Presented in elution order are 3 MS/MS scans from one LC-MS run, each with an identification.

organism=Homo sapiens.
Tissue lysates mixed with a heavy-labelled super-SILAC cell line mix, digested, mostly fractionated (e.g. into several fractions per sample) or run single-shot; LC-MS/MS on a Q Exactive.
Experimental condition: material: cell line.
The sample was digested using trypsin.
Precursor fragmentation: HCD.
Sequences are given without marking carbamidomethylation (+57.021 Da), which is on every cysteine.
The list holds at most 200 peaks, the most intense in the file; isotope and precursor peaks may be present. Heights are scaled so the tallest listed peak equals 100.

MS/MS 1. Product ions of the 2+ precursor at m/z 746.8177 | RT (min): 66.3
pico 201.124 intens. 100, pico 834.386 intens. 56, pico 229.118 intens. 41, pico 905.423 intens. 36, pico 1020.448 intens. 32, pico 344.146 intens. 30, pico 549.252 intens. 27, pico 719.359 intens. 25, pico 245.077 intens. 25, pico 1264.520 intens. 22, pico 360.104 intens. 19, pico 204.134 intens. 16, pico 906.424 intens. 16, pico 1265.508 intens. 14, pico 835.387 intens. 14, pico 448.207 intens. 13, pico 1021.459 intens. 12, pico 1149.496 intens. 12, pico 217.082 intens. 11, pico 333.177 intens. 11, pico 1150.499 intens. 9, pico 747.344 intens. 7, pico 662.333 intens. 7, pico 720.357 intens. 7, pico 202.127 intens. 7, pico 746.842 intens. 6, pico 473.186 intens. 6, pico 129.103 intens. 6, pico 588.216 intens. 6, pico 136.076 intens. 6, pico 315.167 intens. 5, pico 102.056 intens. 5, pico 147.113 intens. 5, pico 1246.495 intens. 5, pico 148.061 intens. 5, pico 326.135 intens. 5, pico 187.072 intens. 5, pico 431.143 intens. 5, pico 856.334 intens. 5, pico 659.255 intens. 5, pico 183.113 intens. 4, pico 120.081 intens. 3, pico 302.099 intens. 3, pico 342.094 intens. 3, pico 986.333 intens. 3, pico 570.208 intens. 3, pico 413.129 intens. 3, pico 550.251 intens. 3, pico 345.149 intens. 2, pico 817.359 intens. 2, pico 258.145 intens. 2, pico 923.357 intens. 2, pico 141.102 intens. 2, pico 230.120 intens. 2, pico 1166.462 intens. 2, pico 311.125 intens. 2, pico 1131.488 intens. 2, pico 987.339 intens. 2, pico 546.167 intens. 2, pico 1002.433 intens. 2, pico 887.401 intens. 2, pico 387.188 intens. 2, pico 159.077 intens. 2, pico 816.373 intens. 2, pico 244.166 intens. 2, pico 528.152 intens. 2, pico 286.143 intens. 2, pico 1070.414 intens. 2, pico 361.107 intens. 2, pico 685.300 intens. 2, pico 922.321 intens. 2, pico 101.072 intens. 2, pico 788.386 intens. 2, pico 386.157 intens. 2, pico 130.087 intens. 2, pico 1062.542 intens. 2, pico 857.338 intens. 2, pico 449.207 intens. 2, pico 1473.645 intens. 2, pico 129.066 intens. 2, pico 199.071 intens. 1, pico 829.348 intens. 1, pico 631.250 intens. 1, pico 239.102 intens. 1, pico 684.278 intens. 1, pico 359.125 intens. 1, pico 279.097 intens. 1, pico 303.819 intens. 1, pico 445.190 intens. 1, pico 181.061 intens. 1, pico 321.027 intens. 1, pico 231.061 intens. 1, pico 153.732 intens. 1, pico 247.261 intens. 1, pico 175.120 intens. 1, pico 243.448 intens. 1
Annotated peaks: 102.056 Imm-E, 129.103 y(1)-H2O, 130.087 y(1)-NH3, 147.113 y(1), 159.077 DA-CO internal, 187.072 DA internal, 199.071 TD-H2O internal, 201.124 a(2), 202.127 a(2) iso1, 204.134 y(2), 217.082 TD internal, 229.118 b(2), 230.120 b(2) iso1, 245.077 DE internal, 302.099 DAN(deam) internal, 315.167 y(3)-H2O, 326.135 b(3)-H2O, 333.177 y(3), 342.094 DED-H2O internal, 344.146 b(3), 345.149 b(3) iso1, 360.104 DED internal, 361.107 DED internal iso1, 387.188 N(deam)GIT internal, 431.143 DEDA internal, 448.207 y(4), 449.207 y(4) iso1, 473.186 b(4), 549.252 y(5), 550.251 y(5) iso1, 570.208 b(5)-H2O, 588.216 b(5), 659.255 b(6), 662.333 y(6), 719.359 y(7), 720.357 y(7) iso1, 816.373 y(8)-H2O, 817.359 y(8)-NH3, 834.386 y(8), 835.387 y(8) iso1, 905.423 y(9), 906.424 y(9) iso1, 1002.433 y(10)-H2O, 1020.448 y(10), 1021.459 y(10) iso1, 1131.488 y(11)-H2O, 1149.496 y(11), 1150.499 y(11) iso1, 1264.520 y(12)
First choice: DLDEDAN(deam)GITDEGK, near certain
Modifications: deamidation on N7

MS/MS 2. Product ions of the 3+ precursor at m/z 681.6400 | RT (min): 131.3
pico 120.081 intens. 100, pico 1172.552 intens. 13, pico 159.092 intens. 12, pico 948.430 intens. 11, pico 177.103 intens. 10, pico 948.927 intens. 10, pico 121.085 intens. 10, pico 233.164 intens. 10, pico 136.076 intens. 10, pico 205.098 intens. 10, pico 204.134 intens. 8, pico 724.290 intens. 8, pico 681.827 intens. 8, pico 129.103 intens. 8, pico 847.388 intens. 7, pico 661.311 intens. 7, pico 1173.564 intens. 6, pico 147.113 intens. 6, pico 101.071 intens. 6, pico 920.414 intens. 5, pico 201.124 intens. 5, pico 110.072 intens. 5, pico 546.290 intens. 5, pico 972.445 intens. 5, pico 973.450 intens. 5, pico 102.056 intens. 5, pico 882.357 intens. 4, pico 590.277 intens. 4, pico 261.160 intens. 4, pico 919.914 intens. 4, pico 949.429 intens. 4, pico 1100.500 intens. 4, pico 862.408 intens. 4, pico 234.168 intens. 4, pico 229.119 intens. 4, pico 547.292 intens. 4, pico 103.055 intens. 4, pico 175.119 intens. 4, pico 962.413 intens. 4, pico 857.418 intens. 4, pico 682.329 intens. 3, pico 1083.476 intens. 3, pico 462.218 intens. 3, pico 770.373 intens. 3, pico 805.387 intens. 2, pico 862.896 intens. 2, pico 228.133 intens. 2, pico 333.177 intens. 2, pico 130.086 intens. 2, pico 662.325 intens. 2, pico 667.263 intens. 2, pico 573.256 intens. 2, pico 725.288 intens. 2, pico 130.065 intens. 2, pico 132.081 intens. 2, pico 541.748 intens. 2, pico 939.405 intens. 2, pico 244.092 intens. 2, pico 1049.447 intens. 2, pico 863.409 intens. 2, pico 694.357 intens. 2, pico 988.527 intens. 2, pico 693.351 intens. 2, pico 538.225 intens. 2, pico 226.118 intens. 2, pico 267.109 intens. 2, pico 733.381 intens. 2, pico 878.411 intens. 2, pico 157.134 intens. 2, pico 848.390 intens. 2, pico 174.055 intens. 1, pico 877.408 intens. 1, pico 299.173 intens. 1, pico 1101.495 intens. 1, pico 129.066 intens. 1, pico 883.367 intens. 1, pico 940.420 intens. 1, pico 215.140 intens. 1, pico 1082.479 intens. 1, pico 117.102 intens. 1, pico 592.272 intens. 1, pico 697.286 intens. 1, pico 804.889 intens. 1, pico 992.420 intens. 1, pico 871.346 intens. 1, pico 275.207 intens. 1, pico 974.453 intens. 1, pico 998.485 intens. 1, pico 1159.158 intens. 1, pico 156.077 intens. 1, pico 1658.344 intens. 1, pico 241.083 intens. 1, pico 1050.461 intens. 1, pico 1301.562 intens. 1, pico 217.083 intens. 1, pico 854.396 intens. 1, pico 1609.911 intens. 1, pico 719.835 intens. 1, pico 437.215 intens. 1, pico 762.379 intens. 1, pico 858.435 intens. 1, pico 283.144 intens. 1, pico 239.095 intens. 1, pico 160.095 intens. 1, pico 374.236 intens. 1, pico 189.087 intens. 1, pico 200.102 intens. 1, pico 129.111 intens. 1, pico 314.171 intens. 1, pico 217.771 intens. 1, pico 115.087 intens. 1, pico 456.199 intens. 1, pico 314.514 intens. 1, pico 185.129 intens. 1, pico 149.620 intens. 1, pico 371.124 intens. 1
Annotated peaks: 101.071 Imm-Q, 102.056 Imm-E, 110.072 Imm-H, 120.081 Imm-F, 121.085 Imm-F iso1, 129.103 y(1)-H2O, 130.086 y(1)-NH3, 147.113 y(1), 159.092 Imm-W, 160.095 Imm-W iso1, 177.103 a(2), 200.102 AQ internal, 201.124 LD-CO internal, 204.134 y(2), 205.098 b(2), 229.119 LD internal, 267.109 HE internal, 333.177 y(3), 437.215 GLHE internal, 462.218 y(4), 573.256 y(5)-NH3, 590.277 y(5), 661.311 y(6), 719.835 y(12)++, 804.889 y(14)++, 805.387 y(14)++ iso1, 847.388 y(7), 848.390 y(7) iso1, 862.408 y(15)++, 871.346 b(8), 919.914 y(16)++, 920.414 y(16)++ iso1, 939.405 y(17)-H2O++, 948.430 y(17)++, 948.927 y(17)++ iso1, 949.429 y(17)++ iso2, 962.413 y(8), 1172.552 y(10), 1173.564 y(10) iso1
First choice: FGN(deam)DGLHEPLDWAQEEGK, near certain
Modifications: deamidation on N3

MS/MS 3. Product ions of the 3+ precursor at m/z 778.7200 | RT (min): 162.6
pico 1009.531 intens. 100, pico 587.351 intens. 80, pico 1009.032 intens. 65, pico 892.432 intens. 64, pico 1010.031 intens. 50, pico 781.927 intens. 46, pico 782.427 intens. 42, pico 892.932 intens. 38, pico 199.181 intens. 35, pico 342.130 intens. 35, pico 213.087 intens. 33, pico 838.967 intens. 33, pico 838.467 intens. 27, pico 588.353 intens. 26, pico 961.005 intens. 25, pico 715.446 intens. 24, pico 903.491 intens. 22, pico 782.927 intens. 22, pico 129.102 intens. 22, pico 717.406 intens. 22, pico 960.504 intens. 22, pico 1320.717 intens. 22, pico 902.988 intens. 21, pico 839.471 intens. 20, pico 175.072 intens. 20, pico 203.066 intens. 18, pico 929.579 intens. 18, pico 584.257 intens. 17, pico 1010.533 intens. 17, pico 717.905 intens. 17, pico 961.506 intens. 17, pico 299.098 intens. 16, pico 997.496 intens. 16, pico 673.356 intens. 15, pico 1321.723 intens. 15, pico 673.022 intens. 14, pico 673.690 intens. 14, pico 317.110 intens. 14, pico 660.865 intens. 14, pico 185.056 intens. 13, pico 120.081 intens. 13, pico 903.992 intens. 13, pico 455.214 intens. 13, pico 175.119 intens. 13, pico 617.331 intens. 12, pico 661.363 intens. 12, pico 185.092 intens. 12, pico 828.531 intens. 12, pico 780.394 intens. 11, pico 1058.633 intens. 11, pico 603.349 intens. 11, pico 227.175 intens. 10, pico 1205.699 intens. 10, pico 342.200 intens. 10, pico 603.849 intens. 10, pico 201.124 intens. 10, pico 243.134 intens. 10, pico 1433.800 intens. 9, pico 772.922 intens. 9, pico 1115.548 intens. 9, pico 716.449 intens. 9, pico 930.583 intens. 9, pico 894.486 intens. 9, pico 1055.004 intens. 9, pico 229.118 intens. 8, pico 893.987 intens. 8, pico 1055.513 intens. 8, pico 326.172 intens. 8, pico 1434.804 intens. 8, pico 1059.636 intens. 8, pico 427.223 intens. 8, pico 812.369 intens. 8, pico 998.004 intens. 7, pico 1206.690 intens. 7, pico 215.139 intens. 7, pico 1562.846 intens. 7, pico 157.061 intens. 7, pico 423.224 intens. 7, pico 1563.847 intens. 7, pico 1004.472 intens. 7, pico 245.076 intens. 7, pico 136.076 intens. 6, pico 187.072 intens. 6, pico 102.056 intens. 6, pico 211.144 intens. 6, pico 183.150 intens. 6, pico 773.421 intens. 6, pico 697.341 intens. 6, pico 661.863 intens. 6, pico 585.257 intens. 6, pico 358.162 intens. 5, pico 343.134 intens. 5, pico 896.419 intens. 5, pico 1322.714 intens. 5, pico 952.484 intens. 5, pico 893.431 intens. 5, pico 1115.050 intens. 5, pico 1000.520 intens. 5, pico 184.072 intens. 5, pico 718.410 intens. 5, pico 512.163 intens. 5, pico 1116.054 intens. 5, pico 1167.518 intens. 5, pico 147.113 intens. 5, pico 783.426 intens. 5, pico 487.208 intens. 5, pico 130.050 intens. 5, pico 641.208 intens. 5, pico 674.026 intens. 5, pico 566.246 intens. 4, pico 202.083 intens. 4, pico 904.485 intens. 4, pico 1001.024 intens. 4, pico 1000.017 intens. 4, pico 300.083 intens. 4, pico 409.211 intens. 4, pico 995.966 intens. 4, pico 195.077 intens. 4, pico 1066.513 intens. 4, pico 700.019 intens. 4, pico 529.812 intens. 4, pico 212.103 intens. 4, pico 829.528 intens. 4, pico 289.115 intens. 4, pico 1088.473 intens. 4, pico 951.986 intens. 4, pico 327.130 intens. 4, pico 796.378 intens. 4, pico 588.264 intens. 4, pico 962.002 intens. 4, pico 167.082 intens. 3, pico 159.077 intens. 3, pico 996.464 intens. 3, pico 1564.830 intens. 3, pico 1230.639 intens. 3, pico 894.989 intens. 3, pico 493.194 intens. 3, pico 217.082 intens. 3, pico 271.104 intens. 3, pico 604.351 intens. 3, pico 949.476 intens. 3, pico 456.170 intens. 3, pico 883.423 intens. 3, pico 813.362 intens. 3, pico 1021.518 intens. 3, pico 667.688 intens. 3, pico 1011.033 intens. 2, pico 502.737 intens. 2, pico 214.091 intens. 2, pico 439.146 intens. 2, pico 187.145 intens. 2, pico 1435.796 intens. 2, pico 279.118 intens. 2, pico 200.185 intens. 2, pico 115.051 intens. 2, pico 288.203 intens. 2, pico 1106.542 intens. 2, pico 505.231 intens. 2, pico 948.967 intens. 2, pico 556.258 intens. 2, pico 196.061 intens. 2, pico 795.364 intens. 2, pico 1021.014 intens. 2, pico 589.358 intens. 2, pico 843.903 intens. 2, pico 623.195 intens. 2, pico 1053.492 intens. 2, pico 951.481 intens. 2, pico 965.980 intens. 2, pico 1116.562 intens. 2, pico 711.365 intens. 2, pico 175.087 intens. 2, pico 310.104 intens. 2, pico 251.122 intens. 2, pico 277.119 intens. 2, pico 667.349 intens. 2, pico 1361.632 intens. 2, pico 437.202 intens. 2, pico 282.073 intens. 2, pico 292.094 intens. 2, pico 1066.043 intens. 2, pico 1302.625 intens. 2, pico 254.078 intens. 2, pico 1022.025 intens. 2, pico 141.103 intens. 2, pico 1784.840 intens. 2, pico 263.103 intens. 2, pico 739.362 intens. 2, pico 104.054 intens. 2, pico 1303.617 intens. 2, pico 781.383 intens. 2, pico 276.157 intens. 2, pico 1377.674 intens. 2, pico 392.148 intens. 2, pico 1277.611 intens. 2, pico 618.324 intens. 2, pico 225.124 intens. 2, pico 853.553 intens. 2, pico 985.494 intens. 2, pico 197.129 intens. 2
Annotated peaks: 102.056 Imm-E, 120.081 Imm-F, 175.072 a(2), 175.119 y(1), 184.072 SN-H2O internal, 185.056 b(2)-H2O, 185.092 PD-CO internal, 187.145 TL-CO internal, 197.129 TL-H2O internal, 201.124 ID-CO internal, 202.083 SN internal, 203.066 b(2), 212.103 NP internal, 213.087 PD internal, 214.091 PD internal iso1, 215.139 TL internal, 217.082 DE-CO internal, 225.124 EI-H2O internal, 229.118 ID internal, 243.134 EI internal, 245.076 DE internal, 263.103 DF internal, 277.119 FE internal, 288.203 y(2), 289.115 a(3), 299.098 b(3)-H2O, 300.083 b(3)-NH3, 317.110 b(3), 327.130 NPD internal, 342.130 PDE internal, 343.134 PDE internal iso1, 358.162 DEI internal, 392.148 DFE internal, 455.214 PDEI internal, 456.170 NPDE internal, 487.208 DEIE internal, 493.194 DFET internal, 505.231 EIDF internal, 512.163 b(5)-NH3, 529.812 y(9)++, 584.257 PDEIE internal, 585.257 PDEIE internal iso1, 587.351 y(5), 588.353 y(5) iso1, 589.358 y(5) iso2, 603.349 y(10)++, 603.849 y(10)++ iso1, 604.351 y(10)++ iso2, 641.208 b(6)-NH3, 660.865 y(11)++, 661.363 y(11)++ iso1, 661.863 y(11)++ iso2, 673.022 y(17)+++, 673.356 y(17)+++ iso1, 673.690 y(17)+++ iso2, 674.026 y(17)+++ iso3, 697.341 PDEIEI internal, 715.446 y(6), 716.449 y(6) iso1, 717.406 y(12)++, 717.905 y(12)++ iso1, 718.410 y(12)++ iso2, 772.922 y(13)-H2O++, 773.421 y(13)-H2O++ iso1, 781.927 y(13)++, 782.427 y(13)++ iso1, 782.927 y(13)++ iso2, 783.426 y(13)++ iso3, 828.531 y(7), 829.528 y(7) iso1, 838.467 y(14)++, 838.967 y(14)++ iso1, 839.471 y(14)++ iso2, 893.987 y(15)-H2O++, 894.486 y(15)-H2O++ iso1, 894.989 y(15)-H2O++ iso2, 902.988 y(15)++, 903.491 y(15)++ iso1, 903.992 y(15)++ iso2, 929.579 y(8), 930.583 y(8) iso1, 951.986 y(16)-NH3++, 952.484 y(16)-NH3++ iso1, 960.504 y(16)++, 961.005 y(16)++ iso1, 961.506 y(16)++ iso2, 962.002 y(16)++ iso3, 1000.017 y(17)-H2O++, 1000.520 y(17)-H2O++ iso1, 1001.024 y(17)-H2O++ iso2, 1009.032 y(17)++, 1009.531 y(17)++ iso1, 1010.031 y(17)++ iso2, 1010.533 y(17)++ iso3, 1066.043 y(18)++, 1205.699 y(10), 1320.717 y(11), 1321.723 y(11) iso1, 1433.800 y(12), 1434.804 y(12) iso1, 1435.796 y(12) iso2, 1562.846 y(13), 1563.847 y(13) iso1
First choice: DSNPDEIEIDFETLKPTTLR at M+1, very likely; or DSN(deam)PDEIEIDFETLKPTTLR, long shot
The extra dalton could be deamidation or an isotope peak.
Modifications: none